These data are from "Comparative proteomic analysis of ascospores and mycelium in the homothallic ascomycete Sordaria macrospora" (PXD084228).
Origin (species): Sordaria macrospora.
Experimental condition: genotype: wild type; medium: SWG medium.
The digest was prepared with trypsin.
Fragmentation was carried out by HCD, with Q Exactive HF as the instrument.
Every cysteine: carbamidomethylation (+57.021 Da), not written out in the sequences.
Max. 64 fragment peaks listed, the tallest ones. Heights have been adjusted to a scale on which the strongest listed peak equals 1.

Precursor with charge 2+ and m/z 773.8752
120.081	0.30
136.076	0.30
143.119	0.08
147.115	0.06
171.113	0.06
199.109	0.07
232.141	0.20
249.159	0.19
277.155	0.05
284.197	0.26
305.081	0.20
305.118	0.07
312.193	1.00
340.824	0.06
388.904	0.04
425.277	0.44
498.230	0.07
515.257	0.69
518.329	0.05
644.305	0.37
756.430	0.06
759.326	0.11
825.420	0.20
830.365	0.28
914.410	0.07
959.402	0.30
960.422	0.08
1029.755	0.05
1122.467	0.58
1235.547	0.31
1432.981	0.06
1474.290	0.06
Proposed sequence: (+27.99)-VAIIYEADEPGEGR
Chance of being right: 90%
Mods: formylation on the N-terminus
Theoretical neutral mass: 1545.7311 Da
Precursor mass error: +3.1 ppm
Backbone bonds with an ion: 9 of 13
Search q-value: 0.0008
Protein match: Acetyl-coenzyme A synthetase (SMACR_04207, A0A8S8ZCQ0)
Residues: 111-124
Species: Sordaria macrospora
Observed mass: 1545.736 Da
Annotation: 136.08 imm Y; 171.11 a2+; 199.11 b2+; 232.14 y2+; 249.16 internal IY-CO; 277.16 internal IY; 284.20 a3+; 312.19 b3+; 425.28 b4+; 498.23 y5-NH3+; 515.26 y5+; 644.31 y6+; 759.33 y7+; 830.37 y8+; 959.40 y9+; 1122.47 y10+; 1235.55 y11+